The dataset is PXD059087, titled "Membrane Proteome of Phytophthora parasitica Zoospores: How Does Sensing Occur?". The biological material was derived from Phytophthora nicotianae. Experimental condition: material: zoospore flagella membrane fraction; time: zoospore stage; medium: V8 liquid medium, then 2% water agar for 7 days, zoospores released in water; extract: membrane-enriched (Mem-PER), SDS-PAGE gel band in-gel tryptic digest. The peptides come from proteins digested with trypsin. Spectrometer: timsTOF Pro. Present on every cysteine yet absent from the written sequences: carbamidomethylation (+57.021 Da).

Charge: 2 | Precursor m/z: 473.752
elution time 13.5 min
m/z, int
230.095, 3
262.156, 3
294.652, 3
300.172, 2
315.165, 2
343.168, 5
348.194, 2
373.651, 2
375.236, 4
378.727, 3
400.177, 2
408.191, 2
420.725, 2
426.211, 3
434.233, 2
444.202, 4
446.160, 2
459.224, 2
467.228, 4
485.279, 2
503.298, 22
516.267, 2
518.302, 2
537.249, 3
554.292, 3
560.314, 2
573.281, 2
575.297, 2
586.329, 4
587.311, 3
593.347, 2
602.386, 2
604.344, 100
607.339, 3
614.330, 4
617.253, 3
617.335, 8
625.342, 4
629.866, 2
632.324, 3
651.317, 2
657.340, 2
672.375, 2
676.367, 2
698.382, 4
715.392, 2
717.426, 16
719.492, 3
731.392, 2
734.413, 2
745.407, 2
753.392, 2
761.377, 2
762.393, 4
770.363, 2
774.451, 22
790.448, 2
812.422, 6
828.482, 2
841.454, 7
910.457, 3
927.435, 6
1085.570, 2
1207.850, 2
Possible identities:
1) DGGLTQISR, 99%
PTMs: none; Formula: C38H67N13O15; Intensity explained: 59%; Backbone bonds with an ion: 6 of 8; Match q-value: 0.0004; Neutral mass: 945.489 Da
Annotated peaks:
m/z 604.344: y5
m/z 503.298: y4
m/z 774.451: y7
m/z 717.426: y6
m/z 343.168: b4
m/z 586.329: y5-18
m/z 444.202: b5
m/z 375.236: y3
m/z 378.727: y7-18^2+
m/z 587.311: y5-17
m/z 262.156: y2
m/z 485.279: y4-18
m/z 315.165: a4